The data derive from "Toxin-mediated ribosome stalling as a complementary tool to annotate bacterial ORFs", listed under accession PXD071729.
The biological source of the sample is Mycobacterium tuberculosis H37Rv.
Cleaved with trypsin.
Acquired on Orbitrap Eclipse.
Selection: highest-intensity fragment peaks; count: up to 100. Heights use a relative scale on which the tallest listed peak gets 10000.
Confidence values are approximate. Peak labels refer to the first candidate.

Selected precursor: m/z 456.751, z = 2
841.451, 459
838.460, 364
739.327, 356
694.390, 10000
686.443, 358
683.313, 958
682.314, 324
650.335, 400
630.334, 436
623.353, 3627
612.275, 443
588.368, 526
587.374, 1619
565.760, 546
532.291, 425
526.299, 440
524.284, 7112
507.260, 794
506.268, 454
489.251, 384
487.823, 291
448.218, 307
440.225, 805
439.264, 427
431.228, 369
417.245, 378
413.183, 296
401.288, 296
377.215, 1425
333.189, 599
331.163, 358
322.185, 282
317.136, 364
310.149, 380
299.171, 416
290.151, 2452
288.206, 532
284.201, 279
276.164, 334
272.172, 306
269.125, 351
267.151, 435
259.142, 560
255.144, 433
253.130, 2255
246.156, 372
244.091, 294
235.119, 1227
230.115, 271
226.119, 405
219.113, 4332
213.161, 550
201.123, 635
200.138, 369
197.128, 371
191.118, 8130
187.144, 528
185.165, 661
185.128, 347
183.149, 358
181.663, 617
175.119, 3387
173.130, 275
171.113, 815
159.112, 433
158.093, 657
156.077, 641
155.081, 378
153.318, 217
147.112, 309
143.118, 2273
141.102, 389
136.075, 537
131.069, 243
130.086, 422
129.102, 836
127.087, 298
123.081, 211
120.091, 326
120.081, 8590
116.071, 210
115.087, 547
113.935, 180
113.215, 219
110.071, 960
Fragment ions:
| m/z | ion |
|---|---|
| 175.119 | y1 |
| 276.164 | y2 |
| 377.215 | y3 |
| 524.284 | y4 |
| 623.353 | y5 |
| 694.390 | y6 |
| 841.451 | y7 |
| 219.113 | b2 |
| 290.151 | b3 |
| 158.093 | y1-NH3 |
| 259.142 | y2-NH3 |
| 506.268 | y4-H2O |
| 507.260 | y4-NH3 |
| 191.118 | a2 |
| 143.118 | internal-AV-CO |
| 171.113 | internal-AV |
| 120.081 | imm. F |
Assignment: AFAVFTTR [0.99]
Modifications: none; Chemical formula: C43H65N11O11; Bonds covered: 7 of 7; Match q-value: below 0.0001; From protein: Activator of Hsp90 ATPase homologue 1/2-like C-terminal domain-containing protein (Rv2035, O53479); Residues: 22-29; Measured neutral mass: 911.487 Da